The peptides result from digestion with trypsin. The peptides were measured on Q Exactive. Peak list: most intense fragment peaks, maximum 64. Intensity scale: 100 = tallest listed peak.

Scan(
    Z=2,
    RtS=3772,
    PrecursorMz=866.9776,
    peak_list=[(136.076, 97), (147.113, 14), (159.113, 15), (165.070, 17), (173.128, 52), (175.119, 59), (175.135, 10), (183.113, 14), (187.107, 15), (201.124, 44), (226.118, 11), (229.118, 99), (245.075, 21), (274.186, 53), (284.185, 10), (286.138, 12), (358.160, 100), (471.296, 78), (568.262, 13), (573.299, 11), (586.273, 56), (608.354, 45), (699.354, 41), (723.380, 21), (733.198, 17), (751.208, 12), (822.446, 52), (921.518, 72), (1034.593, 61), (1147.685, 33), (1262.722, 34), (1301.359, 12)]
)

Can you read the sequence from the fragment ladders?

Precursor neutral mass is 1731.941 Da (m/z 866.9776, charge state 2+).

y series, read from the C-terminus, starting from water plus a proton (19.018):
y1 147.113: +128.095 = K
y? 471.296: +324.183 = a stretch that the mass alone does not identify
y? 608.354: +137.058 = H
y? 723.380: +115.026 = D
y? 822.446: +99.066 = V
y? 921.518: +99.072 = V
y? 1034.593: +113.075 = L/I
y? 1147.685: +113.092 = L/I
y? 1262.722: +115.037 = D
Interval from the last y ion to the full peptide (MH+): 470.23 = a stretch that the mass alone does not identify

Stepping through the b ions from the N-terminus, beginning from a proton (1.007):
b2 229.118: +228.111 = tentatively D + L/I, or E + V, or M + P, order unknown
b3 358.160: +129.042 = E
b5 586.273: +228.113 = tentatively D + L/I, or E + V, or M + P, order unknown
b6 699.354: +113.081 = L/I

Between the cleavages of b 358.160 and y 1262.722, by the precursor mass: 113.07 = L/I

So far the sequence reads <228.111>ELDLLVVDH<324.183>K, with masses in place of the unread parts. I and L are not distinguished.

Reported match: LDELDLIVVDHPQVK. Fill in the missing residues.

Gap 228.111 -> LD (228.111)
Gap 324.183 -> PQV (324.180)
The whole peptide comes to 1731.941 Da, against 1731.941 measured.

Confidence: 99%
Assigned peaks: 358.16 b3, 229.12 b2, 471.30 y4, 921.52 y8, 1034.59 y9, 586.27 b5, 822.45 y7, 608.35 y5, 201.12 a2, 699.35 b6, 1262.72 y11, 1147.69 y10, 723.38 y6, 245.08 int. DE, 147.11 y1, 568.26 b5-H2O, 226.12 int. PQ